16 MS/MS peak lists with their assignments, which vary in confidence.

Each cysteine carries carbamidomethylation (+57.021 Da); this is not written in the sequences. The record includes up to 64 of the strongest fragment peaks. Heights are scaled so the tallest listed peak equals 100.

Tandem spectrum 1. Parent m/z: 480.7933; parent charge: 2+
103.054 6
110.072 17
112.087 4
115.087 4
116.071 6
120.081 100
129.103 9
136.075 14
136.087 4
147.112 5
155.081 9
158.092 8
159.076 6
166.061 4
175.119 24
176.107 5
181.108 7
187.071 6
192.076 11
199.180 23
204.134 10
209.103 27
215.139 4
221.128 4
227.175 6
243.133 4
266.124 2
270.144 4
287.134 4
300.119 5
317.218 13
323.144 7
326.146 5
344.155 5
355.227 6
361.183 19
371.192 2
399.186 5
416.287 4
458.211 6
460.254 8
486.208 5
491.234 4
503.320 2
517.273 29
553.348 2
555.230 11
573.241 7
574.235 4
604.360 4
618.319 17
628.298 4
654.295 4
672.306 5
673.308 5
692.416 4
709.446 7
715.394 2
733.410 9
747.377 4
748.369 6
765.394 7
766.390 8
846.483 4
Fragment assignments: 147.112 y1 +K; 204.134 y2 +G; 317.218 y3 +L; 416.287 y4 +V; 503.320 y5 +S; 604.360 y6 +T; 733.410 y7 +E; 846.483 y8 +L; 227.175 b2 +IL; 129.103 y1-18; 715.394 y7-18; 199.180 a2
Candidate sequences: {"ILETSVLGK picked at isotope +1": "90%"}
Formula: C43H78N10O14
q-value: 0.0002
Protein's organism: Neurospora crassa
Residues the ladder does not order: none

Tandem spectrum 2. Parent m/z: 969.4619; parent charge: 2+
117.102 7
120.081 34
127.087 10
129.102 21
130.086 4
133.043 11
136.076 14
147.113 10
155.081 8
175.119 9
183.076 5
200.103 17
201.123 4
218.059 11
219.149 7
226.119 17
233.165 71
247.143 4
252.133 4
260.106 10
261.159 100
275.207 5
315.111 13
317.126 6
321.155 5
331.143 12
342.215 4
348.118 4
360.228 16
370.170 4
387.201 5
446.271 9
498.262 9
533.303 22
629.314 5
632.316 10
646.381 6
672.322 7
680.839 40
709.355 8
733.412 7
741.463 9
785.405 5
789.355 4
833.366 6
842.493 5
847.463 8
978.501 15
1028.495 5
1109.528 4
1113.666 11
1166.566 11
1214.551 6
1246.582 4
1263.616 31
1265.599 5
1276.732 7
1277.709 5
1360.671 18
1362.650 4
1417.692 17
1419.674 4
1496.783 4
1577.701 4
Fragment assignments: 147.113 y1 +K; 275.207 y2 +K; 446.271 y4 +GN; 533.303 y5 +S; 646.381 y6 +I; 733.412 y7 +S; 847.463 y8 +N; 978.501 y9 +M; 1109.528 y10 +M; 1166.566 y11 +G; 1263.616 y12 +P; 632.316 y12^2+; 1360.671 y13 +P; 680.839 y13^2+; 1417.692 y14 +G; 709.355 y14^2+; 1577.701 y15 +C; 789.355 y15^2+; 261.159 b2 +IF; 360.228 b3 +V; 129.102 y1-18; 130.086 y1-17; 1246.582 y12-17; 672.322 y13-17^2+; 342.215 b3-18; 233.165 a2; 127.087 internal-GP-28; 155.081 internal-GP; 201.123 internal-SI; 218.059 internal-CG; 219.149 internal-FV-28; 247.143 internal-FV; 252.133 internal-GPP; 260.106 internal-VC; 315.111 internal-CGP; 317.126 internal-VCG; 387.201 internal-SGNK; 120.081 F immonium; 133.043 C(cam) immonium
Candidate sequences: {"IFVCGPPGMMNSISGNKK picked at isotope +1": "90%"}
Formula: C83H137N23O24S3
Protein's organism: Neurospora crassa
Residues the ladder does not order: I1-F2, G15-N16

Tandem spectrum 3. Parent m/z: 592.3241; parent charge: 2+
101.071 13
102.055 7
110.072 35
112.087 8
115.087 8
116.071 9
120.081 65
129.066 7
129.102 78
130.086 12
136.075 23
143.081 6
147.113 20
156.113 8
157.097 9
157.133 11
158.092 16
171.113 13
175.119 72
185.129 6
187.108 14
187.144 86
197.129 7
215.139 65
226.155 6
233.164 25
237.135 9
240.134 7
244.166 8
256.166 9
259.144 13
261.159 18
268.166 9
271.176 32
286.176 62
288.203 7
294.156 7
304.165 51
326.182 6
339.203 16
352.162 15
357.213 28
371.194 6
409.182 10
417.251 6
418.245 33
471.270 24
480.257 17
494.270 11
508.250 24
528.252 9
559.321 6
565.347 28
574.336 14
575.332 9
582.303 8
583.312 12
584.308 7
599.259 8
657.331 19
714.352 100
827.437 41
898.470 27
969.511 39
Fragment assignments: 187.108 y2 +PA; 471.270 y5 +GAR; 657.331 y7 +GE; 714.352 y8 +G; 827.437 y9 +I; 898.470 y10 +A; 969.511 y11 +A; 215.139 b2 +TL; 286.176 b3 +A; 357.213 b4 +A; 326.182 y3-17; 582.303 y6-18; 197.129 b2-18; 268.166 b3-18; 339.203 b4-18; 187.144 a2; 101.071 internal-GA-28; 115.087 internal-AA-28; 129.066 internal-GA; 143.081 internal-AA; 157.133 internal-LA-28; 171.113 internal-IG; 185.129 internal-LA; 256.166 internal-LAA; 102.055 E immonium; 112.087 R-17 immonium
Candidate sequences: {"TLAAIGGEGARPA": "99%"}
Formula: C50H86N16O17
Precursor mass error: -1.7 ppm
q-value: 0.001
Protein's organism: Neurospora crassa
Residues the ladder does not order: T1-L2, G7-E8, G9-R11, P12-A13

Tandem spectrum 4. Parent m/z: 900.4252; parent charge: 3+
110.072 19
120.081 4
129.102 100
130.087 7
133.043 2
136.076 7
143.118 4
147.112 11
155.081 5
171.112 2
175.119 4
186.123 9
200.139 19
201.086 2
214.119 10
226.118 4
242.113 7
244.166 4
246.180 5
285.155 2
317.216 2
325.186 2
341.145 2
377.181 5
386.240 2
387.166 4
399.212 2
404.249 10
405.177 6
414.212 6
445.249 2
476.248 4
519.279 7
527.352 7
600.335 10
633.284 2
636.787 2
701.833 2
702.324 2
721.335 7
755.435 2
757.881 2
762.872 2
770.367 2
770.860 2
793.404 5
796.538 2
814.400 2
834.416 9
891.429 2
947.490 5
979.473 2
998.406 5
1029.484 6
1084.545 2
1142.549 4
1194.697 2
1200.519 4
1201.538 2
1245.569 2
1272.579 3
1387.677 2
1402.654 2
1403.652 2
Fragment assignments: 147.112 y1 +K; 246.180 y2 +V; 404.249 y4 +GT; 519.279 y5 +D; 721.335 y7 +SD; 834.416 y8 +L; 947.490 y9 +L; 1084.545 y10 +H; 1402.654 y13 +TGC; 701.833 y13^2+; 1200.519 y22^2+; 171.112 b2 +VA; 129.102 y1-18; 130.087 y1-17; 386.240 y4-18; 143.118 a2; 242.113 internal-PGS; 405.177 internal-PGSY; 633.284 internal-PGSYVE; 110.072 H immonium; 133.043 C(cam) immonium; 136.076 Y immonium; 1403.652 y13 M+1
Candidate sequences: {"VAKPGSYVESYDTGCHLLSDDGTVK picked at isotope +1": "90%"}
Formula: C116H180N30O42S
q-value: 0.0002
Protein's organism: Neurospora crassa
Residues the ladder does not order: V1-A2, P4-D12, T13-C15, S19-D20, G22-T23

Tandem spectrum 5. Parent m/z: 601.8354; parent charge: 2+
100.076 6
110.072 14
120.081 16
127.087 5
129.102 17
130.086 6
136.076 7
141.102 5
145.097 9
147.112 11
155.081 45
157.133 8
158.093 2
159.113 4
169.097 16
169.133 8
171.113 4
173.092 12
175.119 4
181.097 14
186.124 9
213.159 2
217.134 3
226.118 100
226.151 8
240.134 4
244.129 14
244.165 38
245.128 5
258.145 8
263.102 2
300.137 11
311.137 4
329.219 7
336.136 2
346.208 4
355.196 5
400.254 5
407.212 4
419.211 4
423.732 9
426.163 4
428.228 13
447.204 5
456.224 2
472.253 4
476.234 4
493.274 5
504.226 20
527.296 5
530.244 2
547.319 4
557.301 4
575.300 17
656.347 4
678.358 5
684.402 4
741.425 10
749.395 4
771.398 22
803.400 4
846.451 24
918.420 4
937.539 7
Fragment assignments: 147.112 y1 +K; 244.165 y2 +P; 400.254 y4 +GV; 547.319 y5 +F; 678.358 y6 +M; 749.395 y7 +A; 846.451 y8 +P; 423.732 y8^2+; 173.092 b2 +AT; 244.129 b3 +A; 656.347 b7; 803.400 b8 +F; 129.102 y1-18; 130.086 y1-17; 557.301 y11-18^2+; 155.081 b2-18; 226.118 b3-18; 145.097 a2; 141.102 internal-PA-28; 169.097 internal-PA; 300.137 internal-PAM; 336.136 internal-MFG; 447.204 internal-PAMF; 504.226 internal-PAMFG; 120.081 F immonium
Candidate sequences: {"ATALPAMFGVPK": "99%"}
Formula: C56H91N13O14S
Precursor mass error: +2.8 ppm
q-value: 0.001
Protein's organism: Neurospora crassa
Residues the ladder does not order: A1-T2, G9-V10

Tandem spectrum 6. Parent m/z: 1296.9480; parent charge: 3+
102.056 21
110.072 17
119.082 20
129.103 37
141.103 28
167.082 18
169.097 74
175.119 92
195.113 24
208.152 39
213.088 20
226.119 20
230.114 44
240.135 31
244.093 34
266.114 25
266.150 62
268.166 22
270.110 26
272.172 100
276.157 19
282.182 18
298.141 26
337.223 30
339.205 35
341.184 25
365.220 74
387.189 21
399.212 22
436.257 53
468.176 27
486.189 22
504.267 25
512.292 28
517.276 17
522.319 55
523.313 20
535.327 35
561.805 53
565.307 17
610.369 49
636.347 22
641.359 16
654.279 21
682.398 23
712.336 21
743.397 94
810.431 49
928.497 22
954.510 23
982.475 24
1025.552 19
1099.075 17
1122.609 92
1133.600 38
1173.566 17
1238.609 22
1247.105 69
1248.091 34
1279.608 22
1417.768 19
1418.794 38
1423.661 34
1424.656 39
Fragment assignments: 276.157 y2 +EK; 504.267 y4 +VE; 743.397 y7 +PAA; 298.141 b3 +AEP; 565.307 b6 +PAV; 636.347 b7 +A; 129.103 y1-18; 387.189 y3-18; 102.056 E immonium
Candidate sequences: {"AEPPAVAVS[Phospho]VPSEVRDSLQQADESPEAAAYPAAVEEK picked at isotope +1": "25%", "AEPPAVAVSVPSEVRDSLQQADES[Phospho]PEAAAYPAAVEEK picked at isotope +1": "20%", "AEPPAVAVSVPS[Phospho]EVRDSLQQADESPEAAAYPAAVEEK picked at isotope +1": "5%"}

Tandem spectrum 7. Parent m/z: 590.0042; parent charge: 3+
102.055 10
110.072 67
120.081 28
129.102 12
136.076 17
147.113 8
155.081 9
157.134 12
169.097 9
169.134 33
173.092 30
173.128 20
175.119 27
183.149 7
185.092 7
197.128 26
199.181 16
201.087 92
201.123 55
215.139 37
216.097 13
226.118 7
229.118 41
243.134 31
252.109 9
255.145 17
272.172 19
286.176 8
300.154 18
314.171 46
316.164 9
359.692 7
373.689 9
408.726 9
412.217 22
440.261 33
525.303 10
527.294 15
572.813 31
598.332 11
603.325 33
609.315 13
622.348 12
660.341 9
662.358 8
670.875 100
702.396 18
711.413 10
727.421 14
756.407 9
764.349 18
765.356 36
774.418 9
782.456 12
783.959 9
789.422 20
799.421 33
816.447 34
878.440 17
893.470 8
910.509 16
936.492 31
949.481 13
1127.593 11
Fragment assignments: 175.119 y1 +R; 272.172 y2 +P; 816.447 y6; 408.726 y6^2+; 572.813 y9^2+ +TNI; 622.348 y10^2+ +V; 670.875 y11^2+ +P; 727.421 y12^2+ +L; 783.959 y13^2+ +I; 201.087 b2 +AE; 314.171 b3 +I; 255.145 y2-17; 799.421 y6-17; 1127.593 y9-17; 662.358 y11-17^2+; 173.092 a2; 286.176 a3; 412.217 internal-PVTN; 525.303 internal-PVTNI; 102.055 E immonium; 136.076 Y immonium
Candidate sequences: {"AEILPVTNIPQYRPR picked at isotope +1": "99%"}
Formula: C80H131N23O22
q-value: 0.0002
Protein's organism: Neurospora crassa
Residues the ladder does not order: A1-E2, T7-I9, P10-R13

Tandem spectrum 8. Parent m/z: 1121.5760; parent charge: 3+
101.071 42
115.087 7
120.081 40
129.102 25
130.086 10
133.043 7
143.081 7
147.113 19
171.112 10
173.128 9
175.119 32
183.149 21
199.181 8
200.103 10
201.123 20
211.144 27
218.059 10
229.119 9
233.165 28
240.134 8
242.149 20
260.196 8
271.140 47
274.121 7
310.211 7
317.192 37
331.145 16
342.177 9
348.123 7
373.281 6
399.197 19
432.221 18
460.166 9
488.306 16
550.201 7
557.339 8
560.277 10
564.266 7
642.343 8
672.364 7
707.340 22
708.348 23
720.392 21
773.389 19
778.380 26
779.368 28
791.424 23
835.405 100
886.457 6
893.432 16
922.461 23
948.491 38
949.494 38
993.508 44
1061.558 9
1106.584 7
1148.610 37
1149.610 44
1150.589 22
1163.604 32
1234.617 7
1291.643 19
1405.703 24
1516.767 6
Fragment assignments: 147.113 y1 +K; 260.196 y2 +I; 373.281 y3 +I; 488.306 y4 +D; 720.392 y6 +TM; 791.424 y7 +A; 922.461 y8 +M; 993.508 y9 +A; 1106.584 y10 +L; 1163.604 y11 +G; 1405.703 y14 +NGA; 143.081 b2 +AA; 271.140 b3 +Q; 342.177 b4 +A; 399.197 b5 +G; 773.389 b8 +LNF; 129.102 y1-18; 130.086 y1-17; 115.087 a2; 242.149 internal-AGL; 274.121 internal-AMA; 331.145 internal-IGC; 348.123 internal-TMD; 432.221 internal-GLNF; 101.071 Q immonium; 120.081 F immonium; 133.043 C(cam) immonium
Candidate sequences: {"AAQAGLNFIKLDGDIGCLVNGAGLAMATMDIIK picked at isotope +1": "55%", "AAQAGLNFIKLDGDIGCLVN[Deamidated]GAGLAMATMDIIK": "25%", "AAQAGLN[Deamidated]FIKLDGDIGCLVNGAGLAMATMDIIK": "20%"}
Protein's organism: Neurospora crassa

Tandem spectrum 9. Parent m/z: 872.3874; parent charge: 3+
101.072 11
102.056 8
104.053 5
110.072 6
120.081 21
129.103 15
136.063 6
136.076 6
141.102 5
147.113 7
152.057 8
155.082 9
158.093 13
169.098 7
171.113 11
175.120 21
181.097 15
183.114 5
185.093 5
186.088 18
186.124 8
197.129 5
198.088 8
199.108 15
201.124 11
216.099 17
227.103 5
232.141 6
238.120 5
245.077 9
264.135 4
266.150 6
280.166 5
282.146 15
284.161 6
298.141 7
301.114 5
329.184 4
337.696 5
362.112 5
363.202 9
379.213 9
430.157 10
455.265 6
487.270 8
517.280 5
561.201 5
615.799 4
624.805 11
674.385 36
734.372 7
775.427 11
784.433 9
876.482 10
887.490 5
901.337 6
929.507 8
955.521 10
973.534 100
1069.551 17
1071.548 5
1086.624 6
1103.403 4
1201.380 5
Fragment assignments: 175.120 y1 +R; 363.202 y3 +ST; 674.385 y6 +PTI; 337.696 y6^2+; 775.427 y7 +T; 876.482 y8 +T; 973.534 y9 +P; 487.270 y9^2+; 1086.624 y10 +L; 186.088 b2 +NA; 301.114 b3 +D; 430.157 b4 +E; 561.201 b5 +M; 1201.380 b11; 280.166 y5-18^2+; 329.184 y6-17^2+; 379.213 y7-18^2+; 955.521 y9-18; 901.337 b9-98; 1103.403 b11-98; 158.093 a2; 171.113 internal-PT-28; 181.097 internal-PT-18; 183.114 internal-LS-18; 198.088 internal-SQ-18; 199.108 internal-PT; 201.124 internal-LS; 216.099 internal-SQ; 245.077 internal-DE; 101.072 Q immonium; 102.056 E immonium; 104.053 M immonium
Candidate sequences: {"NADEMGDS[Phospho]VSDLSQLPTTPTISTR": "55%", "NADEMGDSVSDLS[Phospho]QLPTTPTISTR": "20%", "NADEMGDSVS[Phospho]DLSQLPTTPTISTR": "20%"}
Protein's organism: Neurospora crassa

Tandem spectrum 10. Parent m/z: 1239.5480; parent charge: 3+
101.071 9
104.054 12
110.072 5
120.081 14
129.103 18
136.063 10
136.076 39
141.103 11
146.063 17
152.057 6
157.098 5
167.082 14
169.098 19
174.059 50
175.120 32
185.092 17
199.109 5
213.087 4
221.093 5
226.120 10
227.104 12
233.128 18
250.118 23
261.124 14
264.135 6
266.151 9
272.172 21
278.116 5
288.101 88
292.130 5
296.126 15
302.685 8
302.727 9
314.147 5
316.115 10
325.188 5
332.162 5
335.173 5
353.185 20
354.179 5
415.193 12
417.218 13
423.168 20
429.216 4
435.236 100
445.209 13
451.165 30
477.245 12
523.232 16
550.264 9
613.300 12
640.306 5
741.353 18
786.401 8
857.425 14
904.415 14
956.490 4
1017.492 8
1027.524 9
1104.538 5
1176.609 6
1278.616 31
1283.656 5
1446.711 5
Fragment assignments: 175.120 y1 +R; 477.245 y4 +TNS; 640.306 y5 +Y; 741.353 y6 +T; 904.415 y7 +Y; 1017.492 y8 +L; 1104.538 y9 +S; 314.147 b3 +NAQ; 415.193 b4 +T; 101.071 Q immonium; 104.054 M immonium; 120.081 F immonium; 136.076 Y immonium
Candidate sequences: {"NAQTPNGQVFGNSMMINGMPES[Phospho]PESLYTYTNSR picked at isotope +1": "80%"}

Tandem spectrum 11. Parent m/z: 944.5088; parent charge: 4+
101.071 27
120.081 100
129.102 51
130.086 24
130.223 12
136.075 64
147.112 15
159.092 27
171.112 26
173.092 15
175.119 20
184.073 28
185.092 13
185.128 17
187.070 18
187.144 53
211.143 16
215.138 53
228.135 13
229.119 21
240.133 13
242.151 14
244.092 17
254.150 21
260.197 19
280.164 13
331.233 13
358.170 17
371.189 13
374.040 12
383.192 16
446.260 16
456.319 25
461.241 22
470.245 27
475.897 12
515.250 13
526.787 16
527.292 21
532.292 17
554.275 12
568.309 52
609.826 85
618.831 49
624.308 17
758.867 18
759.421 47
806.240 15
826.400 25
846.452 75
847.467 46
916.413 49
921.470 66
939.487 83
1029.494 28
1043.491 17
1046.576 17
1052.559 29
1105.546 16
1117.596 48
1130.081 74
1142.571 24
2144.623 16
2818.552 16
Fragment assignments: 147.112 y1 +K; 260.197 y2 +L; 331.233 y3 +A; 446.260 y4 +D; 759.421 y7 +AEL; 846.452 y8 +S; 1046.576 y10 +SL; 1117.596 y11 +A; 1130.081 y21^2+; 173.092 b2 +TA; 624.308 b7; 826.400 b9 +TT; 939.487 b10 +L; 470.245 b10^2+; 1052.559 b11 +L; 526.787 b11^2+; 129.102 y1-18; 130.086 y1-17; 921.470 b10-18; 461.241 b10-18^2+; 568.309 b12-18^2+; 618.831 b13-18^2+; 1142.571 b22-18^2+; 185.128 internal-IA; 187.070 internal-DA; 187.144 internal-TL-28; 215.138 internal-TL; 229.119 internal-LD; 242.151 internal-QL; 101.071 Q immonium; 120.081 F immonium; 136.075 Y immonium; 527.292 b11^2+ M+1
Candidate sequences: {"TATAHAATTLLTTLFPPYSQTNQLIASLSAELDALK picked at isotope +2": "90%"}
Formula: C169H274N42O55
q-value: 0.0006
Protein's organism: Neurospora crassa
Residues the ladder does not order: T1-A2, T3-A7, T12-F15, P16-I25, S27-L28, A30-L32

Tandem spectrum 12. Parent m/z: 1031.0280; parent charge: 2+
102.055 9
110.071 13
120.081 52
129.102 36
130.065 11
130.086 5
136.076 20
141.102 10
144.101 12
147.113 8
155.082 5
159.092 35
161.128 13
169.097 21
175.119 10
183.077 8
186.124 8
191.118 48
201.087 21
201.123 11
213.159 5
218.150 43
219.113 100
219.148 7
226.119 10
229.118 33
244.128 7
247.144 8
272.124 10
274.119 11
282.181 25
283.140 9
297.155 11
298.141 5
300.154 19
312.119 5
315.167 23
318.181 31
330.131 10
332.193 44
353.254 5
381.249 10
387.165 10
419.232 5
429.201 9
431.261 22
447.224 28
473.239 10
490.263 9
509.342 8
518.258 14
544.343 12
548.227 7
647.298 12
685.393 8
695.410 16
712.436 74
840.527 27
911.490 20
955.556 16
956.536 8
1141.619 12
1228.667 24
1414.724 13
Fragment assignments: none made
Candidate sequences: no peptide assigned

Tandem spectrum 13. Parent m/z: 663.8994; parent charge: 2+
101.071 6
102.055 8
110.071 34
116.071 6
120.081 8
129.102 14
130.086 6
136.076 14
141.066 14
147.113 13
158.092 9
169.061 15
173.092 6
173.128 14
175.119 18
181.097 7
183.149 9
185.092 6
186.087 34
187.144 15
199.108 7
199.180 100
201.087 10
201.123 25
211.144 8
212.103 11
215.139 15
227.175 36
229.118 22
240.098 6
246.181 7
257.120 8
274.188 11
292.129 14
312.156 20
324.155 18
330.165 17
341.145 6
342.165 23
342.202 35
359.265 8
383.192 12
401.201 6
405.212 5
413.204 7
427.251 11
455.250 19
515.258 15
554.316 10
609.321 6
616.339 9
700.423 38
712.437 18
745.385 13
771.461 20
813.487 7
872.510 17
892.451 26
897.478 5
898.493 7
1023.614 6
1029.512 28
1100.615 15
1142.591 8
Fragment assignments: 147.113 y1 +K; 246.181 y2 +V; 359.265 y3 +I; 700.423 y6 +PTE[Methyl]; 771.461 y7 +A; 872.510 y8 +T; 1100.615 y10 +DL; 227.175 b2 +LI; 342.202 b3 +D; 129.102 y1-18; 130.086 y1-17; 199.180 a2; 312.156 internal-DLT-18; 324.155 internal-PTE[Methyl]-18; 330.165 internal-DLT; 342.165 internal-PTE[Methyl]; 401.201 internal-DLTA; 413.204 internal-APTE[Methyl]; 455.250 internal-PTE[Methyl]I; 554.316 internal-PTE[Methyl]IV
Candidate sequences: {"LIDLTAPTE[Methyl]IVK": "85%"}
Formula: C61H107N13O19
Precursor mass error: +2.7 ppm
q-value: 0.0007
Protein's organism: Neurospora crassa
Residues the ladder does not order: P7-E9

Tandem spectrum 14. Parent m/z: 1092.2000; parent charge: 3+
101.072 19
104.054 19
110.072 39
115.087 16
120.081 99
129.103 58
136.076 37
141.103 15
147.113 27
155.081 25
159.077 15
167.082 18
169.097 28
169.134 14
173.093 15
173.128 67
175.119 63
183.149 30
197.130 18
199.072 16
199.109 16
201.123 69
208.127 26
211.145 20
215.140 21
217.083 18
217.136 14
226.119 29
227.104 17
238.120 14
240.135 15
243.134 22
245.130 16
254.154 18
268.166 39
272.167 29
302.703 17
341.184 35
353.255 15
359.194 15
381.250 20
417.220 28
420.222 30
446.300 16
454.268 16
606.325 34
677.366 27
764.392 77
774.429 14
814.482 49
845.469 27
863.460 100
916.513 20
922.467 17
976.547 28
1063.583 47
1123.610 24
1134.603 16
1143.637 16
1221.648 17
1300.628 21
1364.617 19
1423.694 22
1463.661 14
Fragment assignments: 175.119 y1 +R; 420.222 y4 +SAS; 606.325 y6 +SV; 677.366 y7 +A; 764.392 y8 +S; 863.460 y9 +V; 976.547 y10 +I; 1063.583 y11 +S; 1134.603 y12 +A; 1221.648 y13 +S; 1423.694 y15 +SD; 201.123 b2 +SI; 359.194 b4 +AS; 814.482 b8; 254.154 b3-18; 341.184 b4-18; 454.268 b5-18; 1123.610 b11-98; 1300.628 b12-18; 173.128 a2; 141.103 internal-PA-28; 159.077 internal-AS; 169.097 internal-PA; 199.072 internal-SE-18; 199.109 internal-PE-28; 217.083 internal-SE; 227.104 internal-PE; 104.054 M immonium
Candidate sequences: {"SIASISVRPET[Phospho]PASEMISDSASIVSASVSASR picked at isotope +2": "80%", "SIASISVRPETPAS[Phospho]EMISDSASIVSASVSASR picked at isotope +2": "5%"}
Protein's organism: Neurospora crassa

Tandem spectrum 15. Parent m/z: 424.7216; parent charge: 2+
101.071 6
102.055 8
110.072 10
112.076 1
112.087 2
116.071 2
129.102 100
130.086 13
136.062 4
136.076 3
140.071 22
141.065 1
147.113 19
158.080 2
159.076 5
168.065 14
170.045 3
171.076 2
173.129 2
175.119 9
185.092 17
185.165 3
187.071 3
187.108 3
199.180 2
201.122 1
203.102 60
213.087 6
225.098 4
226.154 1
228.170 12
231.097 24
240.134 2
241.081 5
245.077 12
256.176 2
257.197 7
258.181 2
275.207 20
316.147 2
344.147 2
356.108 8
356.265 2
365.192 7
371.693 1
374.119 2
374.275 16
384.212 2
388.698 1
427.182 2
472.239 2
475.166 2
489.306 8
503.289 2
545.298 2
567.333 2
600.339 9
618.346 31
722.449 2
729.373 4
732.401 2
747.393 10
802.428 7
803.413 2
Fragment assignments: 147.113 y1 +K; 275.207 y2 +K; 374.275 y3 +V; 489.306 y4 +D; 618.346 y5 +E; 747.393 y6 +Q[Deamidated]; 231.097 b2 +TQ[Deamidated]; 475.166 b4 +ED; 129.102 y1-18; 130.086 y1-17; 257.197 y2-18; 258.181 y2-17; 356.265 y3-18; 600.339 y5-18; 729.373 y6-18; 365.192 y6-18^2+; 213.087 b2-18; 203.102 a2; 228.170 internal-VK; 245.077 internal-ED; 344.147 internal-EDV; 356.108 internal-Q[Deamidated]ED-18; 374.119 internal-Q[Deamidated]ED; 472.239 internal-EDVK; 102.055 E immonium
Candidate sequences: {"TQ[Deamidated]EDVKK": "99%"}
Formula: C35H61N9O15
Precursor mass error: -0.1 ppm
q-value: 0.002
Protein's organism: Neurospora crassa
Residues the ladder does not order: none

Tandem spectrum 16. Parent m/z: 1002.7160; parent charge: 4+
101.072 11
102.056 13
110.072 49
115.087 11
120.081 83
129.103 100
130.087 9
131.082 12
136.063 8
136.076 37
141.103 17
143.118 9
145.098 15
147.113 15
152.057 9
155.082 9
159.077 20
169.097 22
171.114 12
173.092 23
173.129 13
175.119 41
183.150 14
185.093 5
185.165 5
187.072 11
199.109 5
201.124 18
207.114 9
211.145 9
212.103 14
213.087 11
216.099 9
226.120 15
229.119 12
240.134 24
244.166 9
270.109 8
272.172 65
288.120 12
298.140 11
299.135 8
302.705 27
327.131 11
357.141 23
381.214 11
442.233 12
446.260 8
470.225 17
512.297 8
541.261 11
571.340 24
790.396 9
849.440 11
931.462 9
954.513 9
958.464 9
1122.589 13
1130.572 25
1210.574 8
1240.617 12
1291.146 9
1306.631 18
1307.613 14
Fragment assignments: 147.113 y1 +K; 381.214 y3 +SF; 1306.631 y11; 1130.572 y20^2+; 1240.617 y22^2+ +GY; 173.092 b2 +TA; 288.120 b3 +D; 129.103 y1-18; 130.087 y1-17; 155.082 b2-18; 270.109 b3-18; 357.141 b4-98; 470.225 b5-98; 541.261 b6-98; 145.098 a2; 216.099 internal-ASG; 442.233 internal-QEAL; 101.072 Q immonium; 102.056 E immonium; 110.072 H immonium; 120.081 F immonium; 136.076 Y immonium
Candidate sequences: {"TADS[Phospho]IADASAASGTEVGYPNGHLGHLKPEEQEALESFK picked at isotope +1": "40%", "TADSIADAS[Phospho]AASGTEVGYPNGHLGHLKPEEQEALESFK picked at isotope +1": "30%", "TADSIADASAAS[Phospho]GTEVGYPNGHLGHLKPEEQEALESFK picked at isotope +1": "15%", "TADSIADASAASGT[Phospho]EVGYPNGHLGHLKPEEQEALESFK picked at isotope +1": "5%"}
Protein's organism: Neurospora crassa

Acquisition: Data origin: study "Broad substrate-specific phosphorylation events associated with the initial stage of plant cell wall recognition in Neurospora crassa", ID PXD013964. Sample species: Neurospora crassa. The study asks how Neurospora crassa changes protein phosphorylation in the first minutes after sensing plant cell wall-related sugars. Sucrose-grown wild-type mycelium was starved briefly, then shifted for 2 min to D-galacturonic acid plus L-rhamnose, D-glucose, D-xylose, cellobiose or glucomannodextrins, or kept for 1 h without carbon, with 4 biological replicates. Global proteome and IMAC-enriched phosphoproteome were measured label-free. Proteins were cut into peptides with trypsin. Which instrument? Q Exactive.